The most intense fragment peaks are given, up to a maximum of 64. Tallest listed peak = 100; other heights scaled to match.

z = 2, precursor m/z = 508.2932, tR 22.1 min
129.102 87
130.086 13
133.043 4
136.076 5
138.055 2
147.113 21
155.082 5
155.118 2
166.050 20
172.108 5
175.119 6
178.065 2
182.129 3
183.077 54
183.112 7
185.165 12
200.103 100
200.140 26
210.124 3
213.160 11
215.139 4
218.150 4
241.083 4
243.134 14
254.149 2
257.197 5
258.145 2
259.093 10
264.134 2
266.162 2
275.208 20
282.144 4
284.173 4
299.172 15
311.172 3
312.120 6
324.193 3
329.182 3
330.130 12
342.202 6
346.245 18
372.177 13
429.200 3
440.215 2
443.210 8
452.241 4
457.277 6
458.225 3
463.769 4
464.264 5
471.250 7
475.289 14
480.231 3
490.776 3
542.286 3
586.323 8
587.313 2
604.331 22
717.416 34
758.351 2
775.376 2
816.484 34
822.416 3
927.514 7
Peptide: AQVIEEAKK (0.99)
PTMs: none
Calculated mass: 1014.5710 Da
Error: +0.9 ppm
Intensity explained: 83%
Protein: Trans-2-enoyl-CoA reductase [NADH] (fabV, Q73Q47)
Residues: 124-132
Taxon: Treponema denticola
Neutral mass: 1014.572 Da
Stretches of unproven order: A1-Q2
Identified fragments: 129.10 y1-H2O, 130.09 y1-NH3, 147.11 y1, 172.11 a2, 183.08 b2-NH3, 185.17 internal VI-CO, 200.10 b2, 200.14 internal AK, 213.16 internal VI, 215.14 internal IE-CO, 241.08 internal EE-H2O, 243.13 internal IE, 257.20 y2-H2O, 259.09 internal EE, 275.21 y2, 282.14 b3-NH3, 299.17 b3, 311.17 internal EAK-H2O, 312.12 internal EEA-H2O, 324.19 internal VIE-H2O, 329.18 internal EAK, 330.13 internal EEA, 342.20 internal VIE, 346.25 y3, 372.18 internal IEE, 457.28 y4-H2O, 458.23 internal EEAK, 463.77 y8-H2O^2+, 464.26 y8-NH3^2+, 475.29 y4, 586.32 y5-H2O, 604.33 y5, 717.42 y6, 816.48 y7, 927.51 y8-NH3

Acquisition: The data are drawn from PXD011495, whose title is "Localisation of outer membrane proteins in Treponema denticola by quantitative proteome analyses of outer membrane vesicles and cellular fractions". The sample comes from Treponema denticola ATCC 35405. Sample details: strain: ATCC 35405. Peptides were produced with trypsin as the protease. The fragmentation method was HCD, and the measurements were made on Q Exactive.